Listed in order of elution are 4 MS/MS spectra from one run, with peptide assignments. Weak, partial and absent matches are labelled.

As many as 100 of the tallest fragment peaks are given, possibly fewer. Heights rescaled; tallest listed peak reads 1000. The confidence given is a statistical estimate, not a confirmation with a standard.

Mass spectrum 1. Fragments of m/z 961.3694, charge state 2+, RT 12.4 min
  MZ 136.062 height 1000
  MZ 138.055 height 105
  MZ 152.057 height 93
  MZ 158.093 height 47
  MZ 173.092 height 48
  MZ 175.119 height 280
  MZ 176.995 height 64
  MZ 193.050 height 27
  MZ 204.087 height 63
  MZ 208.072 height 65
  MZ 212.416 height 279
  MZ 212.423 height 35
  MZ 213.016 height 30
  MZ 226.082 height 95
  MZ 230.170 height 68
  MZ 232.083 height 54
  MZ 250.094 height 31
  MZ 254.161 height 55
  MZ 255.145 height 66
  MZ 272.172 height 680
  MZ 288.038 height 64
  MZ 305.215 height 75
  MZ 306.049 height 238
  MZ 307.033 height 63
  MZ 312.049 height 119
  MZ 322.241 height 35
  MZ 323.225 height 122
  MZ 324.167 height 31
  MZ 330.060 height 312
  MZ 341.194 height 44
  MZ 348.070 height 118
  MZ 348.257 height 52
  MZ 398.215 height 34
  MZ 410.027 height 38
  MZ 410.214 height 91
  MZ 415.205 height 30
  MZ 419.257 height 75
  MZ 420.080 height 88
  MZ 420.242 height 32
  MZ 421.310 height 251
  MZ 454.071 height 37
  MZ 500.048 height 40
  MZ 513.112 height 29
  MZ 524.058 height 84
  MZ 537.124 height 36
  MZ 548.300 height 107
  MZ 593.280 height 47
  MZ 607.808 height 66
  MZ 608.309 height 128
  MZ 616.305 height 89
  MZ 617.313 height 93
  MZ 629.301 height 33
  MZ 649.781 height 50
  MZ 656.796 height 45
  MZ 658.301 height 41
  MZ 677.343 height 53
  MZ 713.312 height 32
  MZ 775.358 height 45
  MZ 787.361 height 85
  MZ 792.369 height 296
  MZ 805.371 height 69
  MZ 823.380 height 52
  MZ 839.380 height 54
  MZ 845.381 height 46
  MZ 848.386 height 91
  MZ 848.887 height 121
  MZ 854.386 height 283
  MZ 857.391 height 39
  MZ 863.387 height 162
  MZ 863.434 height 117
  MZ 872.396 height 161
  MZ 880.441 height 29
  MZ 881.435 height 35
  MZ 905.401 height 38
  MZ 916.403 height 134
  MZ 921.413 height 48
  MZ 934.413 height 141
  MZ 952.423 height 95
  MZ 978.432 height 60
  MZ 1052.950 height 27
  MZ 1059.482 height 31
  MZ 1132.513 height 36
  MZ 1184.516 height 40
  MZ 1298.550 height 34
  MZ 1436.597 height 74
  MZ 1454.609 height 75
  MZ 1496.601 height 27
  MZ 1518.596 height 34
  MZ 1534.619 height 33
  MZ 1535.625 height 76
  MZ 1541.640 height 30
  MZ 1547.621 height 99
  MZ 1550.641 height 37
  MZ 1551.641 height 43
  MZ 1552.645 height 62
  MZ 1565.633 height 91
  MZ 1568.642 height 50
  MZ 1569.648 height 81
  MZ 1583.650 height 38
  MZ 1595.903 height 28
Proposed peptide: [TMTpro]-NEEDEGHS[Phospho]NSS[Phospho]PR
Match probability: 0.90
Next best: [TMTpro]-NEEDEGHSNS[Phospho]S[Phospho]PR 0.05
Taxon: Mus musculus; Measured neutral mass: 1920.724 Da
Ion assignments under the best match: {"175.119": "y1", "272.172": "y2", "419.257": "b1", "548.300": "b2", "677.343": "b3", "792.369": "b4", "921.413": "b5", "978.432": "b6", "158.093": "y1-NH3", "254.161": "y2-H2O", "255.145": "y2-NH3", "341.194": "y3-H3PO4", "1184.516": "b8-H3PO4", "1298.550": "b9-H3PO4", "649.781": "b9-H3PO4^2+", "305.215": "tag ion"}

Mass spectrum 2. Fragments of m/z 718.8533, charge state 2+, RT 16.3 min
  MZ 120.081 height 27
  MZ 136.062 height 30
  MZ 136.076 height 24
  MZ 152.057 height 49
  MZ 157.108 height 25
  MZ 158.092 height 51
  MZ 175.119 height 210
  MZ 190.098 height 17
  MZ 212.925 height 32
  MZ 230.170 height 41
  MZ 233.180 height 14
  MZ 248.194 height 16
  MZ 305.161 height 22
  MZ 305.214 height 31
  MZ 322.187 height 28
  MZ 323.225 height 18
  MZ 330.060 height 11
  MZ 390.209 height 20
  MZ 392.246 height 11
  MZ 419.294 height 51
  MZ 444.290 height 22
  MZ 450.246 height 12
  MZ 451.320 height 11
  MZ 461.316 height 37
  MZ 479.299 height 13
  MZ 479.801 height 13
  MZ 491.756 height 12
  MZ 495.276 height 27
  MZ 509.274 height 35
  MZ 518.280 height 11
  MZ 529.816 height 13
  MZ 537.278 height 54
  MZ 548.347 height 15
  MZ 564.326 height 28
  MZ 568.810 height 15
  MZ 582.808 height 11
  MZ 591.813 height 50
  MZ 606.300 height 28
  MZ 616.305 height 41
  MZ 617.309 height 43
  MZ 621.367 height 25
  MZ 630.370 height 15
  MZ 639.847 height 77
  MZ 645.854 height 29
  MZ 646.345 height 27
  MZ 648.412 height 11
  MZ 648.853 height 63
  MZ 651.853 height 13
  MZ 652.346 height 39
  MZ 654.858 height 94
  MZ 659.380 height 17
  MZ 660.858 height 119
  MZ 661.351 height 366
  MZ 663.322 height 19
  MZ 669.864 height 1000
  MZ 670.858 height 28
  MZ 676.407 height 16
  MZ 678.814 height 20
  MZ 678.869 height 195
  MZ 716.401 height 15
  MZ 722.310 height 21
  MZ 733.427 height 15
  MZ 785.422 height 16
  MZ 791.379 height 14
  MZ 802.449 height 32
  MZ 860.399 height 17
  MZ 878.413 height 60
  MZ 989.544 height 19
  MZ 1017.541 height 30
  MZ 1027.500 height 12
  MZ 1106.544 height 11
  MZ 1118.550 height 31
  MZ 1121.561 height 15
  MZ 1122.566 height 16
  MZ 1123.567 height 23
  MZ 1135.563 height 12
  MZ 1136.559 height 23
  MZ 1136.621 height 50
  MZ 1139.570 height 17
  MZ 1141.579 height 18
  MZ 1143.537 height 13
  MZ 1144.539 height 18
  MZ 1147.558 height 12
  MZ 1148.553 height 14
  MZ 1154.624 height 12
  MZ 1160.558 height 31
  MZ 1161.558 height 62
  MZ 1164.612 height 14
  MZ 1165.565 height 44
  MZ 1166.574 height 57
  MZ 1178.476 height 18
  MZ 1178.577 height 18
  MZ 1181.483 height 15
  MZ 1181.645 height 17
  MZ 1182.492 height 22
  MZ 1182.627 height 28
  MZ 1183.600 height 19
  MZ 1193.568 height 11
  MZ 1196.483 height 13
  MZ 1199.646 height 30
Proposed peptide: [TMTpro]-RSQGS[Phospho]SQFR
Match probability: 0.98
Next best: nothing close
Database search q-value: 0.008; Taxon: Mus musculus; Measured neutral mass: 1435.692 Da
Ion assignments: {"175.119": "y1", "322.187": "y2", "450.246": "y3", "537.278": "y4", "461.316": "b1", "548.347": "b2", "676.407": "b3", "733.427": "b4", "157.108": "y1-H2O", "158.092": "y1-NH3", "305.161": "y2-NH3", "606.300": "y5-H3PO4", "663.322": "y6-H3PO4", "791.379": "y7-H3PO4", "878.413": "y8-H3PO4", "659.380": "b3-NH3", "716.401": "b4-NH3", "802.449": "b5-H3PO4", "1017.541": "b7-H3PO4", "509.274": "b7-H3PO4^2+", "1164.612": "b8-H3PO4", "582.808": "b8-H3PO4^2+", "648.412": "a3", "669.864": "precursor-H3PO4^2+", "120.081": "immonium F", "305.214": "tag ion"}

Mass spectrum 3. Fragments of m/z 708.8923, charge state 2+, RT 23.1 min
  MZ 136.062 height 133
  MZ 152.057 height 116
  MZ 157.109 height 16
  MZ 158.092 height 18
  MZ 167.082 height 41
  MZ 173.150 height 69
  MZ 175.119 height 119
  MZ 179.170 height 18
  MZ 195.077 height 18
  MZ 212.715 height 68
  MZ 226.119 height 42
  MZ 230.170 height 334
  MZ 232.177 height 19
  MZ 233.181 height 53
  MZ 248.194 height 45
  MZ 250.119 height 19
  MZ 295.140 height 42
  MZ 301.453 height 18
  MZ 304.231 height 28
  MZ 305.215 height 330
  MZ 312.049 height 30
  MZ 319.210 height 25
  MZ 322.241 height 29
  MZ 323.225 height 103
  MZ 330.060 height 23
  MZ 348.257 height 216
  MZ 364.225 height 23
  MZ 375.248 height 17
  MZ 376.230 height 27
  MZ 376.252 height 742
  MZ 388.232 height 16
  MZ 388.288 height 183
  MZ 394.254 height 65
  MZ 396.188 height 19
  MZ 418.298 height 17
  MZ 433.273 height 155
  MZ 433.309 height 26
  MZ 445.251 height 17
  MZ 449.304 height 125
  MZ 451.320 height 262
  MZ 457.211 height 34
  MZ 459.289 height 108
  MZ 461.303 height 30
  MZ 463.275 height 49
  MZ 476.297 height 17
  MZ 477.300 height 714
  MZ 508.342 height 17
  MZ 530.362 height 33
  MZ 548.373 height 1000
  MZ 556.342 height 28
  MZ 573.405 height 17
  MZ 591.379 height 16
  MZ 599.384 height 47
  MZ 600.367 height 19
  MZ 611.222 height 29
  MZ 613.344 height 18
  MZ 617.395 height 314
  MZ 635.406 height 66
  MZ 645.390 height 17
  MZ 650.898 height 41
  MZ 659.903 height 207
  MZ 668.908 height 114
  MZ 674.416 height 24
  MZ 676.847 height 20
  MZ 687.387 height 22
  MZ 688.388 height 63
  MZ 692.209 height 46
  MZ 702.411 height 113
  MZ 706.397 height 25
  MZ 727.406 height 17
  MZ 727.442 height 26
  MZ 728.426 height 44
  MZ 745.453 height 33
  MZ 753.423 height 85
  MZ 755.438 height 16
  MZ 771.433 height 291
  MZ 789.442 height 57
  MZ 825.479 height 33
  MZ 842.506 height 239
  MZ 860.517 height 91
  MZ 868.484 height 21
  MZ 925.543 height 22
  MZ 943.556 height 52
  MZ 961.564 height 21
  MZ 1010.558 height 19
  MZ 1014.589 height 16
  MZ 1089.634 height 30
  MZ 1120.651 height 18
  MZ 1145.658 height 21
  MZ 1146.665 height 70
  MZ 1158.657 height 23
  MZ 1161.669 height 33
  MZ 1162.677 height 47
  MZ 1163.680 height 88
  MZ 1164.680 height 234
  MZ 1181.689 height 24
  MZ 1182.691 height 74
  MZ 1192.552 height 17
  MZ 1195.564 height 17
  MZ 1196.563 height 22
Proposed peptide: [TMTpro]-ATPQS[Phospho]PK[TMTpro]
Match probability: 0.99
Next best: nothing close
Taxon: Mus musculus; Measured neutral mass: 1415.770 Da
Ion assignments: {"451.320": "y1", "548.373": "y2", "376.252": "b1", "477.300": "b2", "702.411": "b4", "433.309": "y1-H2O", "530.362": "y2-H2O", "617.395": "y3-H3PO4", "745.453": "y4-H3PO4", "842.506": "y5-H3PO4", "943.556": "y6-H3PO4", "459.289": "b2-H2O", "556.342": "b3-H2O", "771.433": "b5-H3PO4", "868.484": "b6-H3PO4", "348.257": "a1", "449.304": "a2", "674.416": "a4", "659.903": "precursor-H3PO4^2+", "226.119": "internal-PQ", "305.215": "tag ion"}

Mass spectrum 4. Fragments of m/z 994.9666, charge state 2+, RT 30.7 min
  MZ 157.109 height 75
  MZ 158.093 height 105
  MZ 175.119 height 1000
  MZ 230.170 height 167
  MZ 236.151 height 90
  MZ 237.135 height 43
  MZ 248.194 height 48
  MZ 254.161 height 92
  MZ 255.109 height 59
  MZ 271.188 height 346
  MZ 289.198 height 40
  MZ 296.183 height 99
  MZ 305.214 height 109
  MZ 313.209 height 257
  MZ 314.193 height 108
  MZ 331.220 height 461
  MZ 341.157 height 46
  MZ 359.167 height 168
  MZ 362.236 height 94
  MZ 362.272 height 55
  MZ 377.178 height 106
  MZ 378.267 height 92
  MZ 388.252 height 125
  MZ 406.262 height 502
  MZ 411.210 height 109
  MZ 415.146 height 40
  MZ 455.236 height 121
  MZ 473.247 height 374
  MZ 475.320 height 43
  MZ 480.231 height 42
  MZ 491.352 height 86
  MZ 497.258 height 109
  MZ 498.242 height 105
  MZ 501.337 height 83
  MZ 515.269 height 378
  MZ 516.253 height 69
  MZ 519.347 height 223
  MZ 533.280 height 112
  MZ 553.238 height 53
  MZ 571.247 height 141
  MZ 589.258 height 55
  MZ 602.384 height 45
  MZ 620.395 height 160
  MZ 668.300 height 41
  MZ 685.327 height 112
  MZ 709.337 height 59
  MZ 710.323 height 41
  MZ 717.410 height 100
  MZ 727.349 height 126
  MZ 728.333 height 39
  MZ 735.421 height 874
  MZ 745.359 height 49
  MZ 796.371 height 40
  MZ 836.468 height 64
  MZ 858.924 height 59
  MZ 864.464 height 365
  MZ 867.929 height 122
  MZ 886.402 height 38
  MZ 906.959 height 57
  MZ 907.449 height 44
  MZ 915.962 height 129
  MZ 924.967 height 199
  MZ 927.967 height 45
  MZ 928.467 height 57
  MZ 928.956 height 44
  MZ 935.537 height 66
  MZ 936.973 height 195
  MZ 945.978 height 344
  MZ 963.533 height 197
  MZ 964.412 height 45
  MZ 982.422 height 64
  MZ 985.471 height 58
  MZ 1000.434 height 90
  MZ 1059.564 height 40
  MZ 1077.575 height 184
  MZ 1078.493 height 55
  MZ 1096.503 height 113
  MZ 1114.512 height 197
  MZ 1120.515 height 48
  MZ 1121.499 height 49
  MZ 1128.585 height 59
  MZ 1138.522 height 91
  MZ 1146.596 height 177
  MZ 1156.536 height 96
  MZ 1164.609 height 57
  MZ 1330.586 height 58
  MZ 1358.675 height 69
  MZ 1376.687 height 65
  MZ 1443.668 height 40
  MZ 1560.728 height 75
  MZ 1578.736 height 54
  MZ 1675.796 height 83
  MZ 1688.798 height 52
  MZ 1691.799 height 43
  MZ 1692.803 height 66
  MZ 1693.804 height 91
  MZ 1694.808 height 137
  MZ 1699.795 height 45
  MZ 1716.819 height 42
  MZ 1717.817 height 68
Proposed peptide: [TMTpro]-TLTDEVNSPDS[Phospho]DRR
Match probability: 0.80
Next best: [TMTpro]-TLTDEVNS[Phospho]PDSDRR 0.20
Taxon: Mus musculus; Measured neutral mass: 1987.919 Da
Ion assignments under the best match: {"175.119": "y1", "331.220": "y2", "406.262": "b1", "519.347": "b2", "620.395": "b3", "735.421": "b4", "864.464": "b5", "963.533": "b6", "1077.575": "b7", "1164.609": "b8", "1376.687": "b10", "157.109": "y1-H2O", "158.093": "y1-NH3", "313.209": "y2-H2O", "314.193": "y2-NH3", "515.269": "y4-H3PO4", "727.349": "y6-H3PO4", "1156.536": "y10-H3PO4", "501.337": "b2-H2O", "602.384": "b3-H2O", "717.410": "b4-H2O", "1059.564": "b7-H2O", "1146.596": "b8-H2O", "1358.675": "b10-H2O", "1560.728": "b12-H3PO4", "858.924": "b13-H3PO4^2+", "378.267": "a1", "491.352": "a2", "836.468": "a5", "935.537": "a6", "945.978": "precursor-H3PO4^2+", "305.214": "tag ion"}

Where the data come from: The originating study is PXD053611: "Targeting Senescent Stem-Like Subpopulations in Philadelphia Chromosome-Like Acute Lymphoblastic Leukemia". Sample source (organism): Mus musculus. Sample details: run type: fraction series; material: leukemia cells from xenograft; health: CRLF2-rearranged Ph-like B-cell acute lymphoblastic leukemia; treatment: ruxolitinib in vivo; extract: TiO2 phosphopeptide enrichment; mixed channels: ruxolitinib 0, 3, 7, 28, 56 days in two xenograft models; fraction: 17. Digestion protease: trypsin. Acquisition: HCD on Q Exactive HF.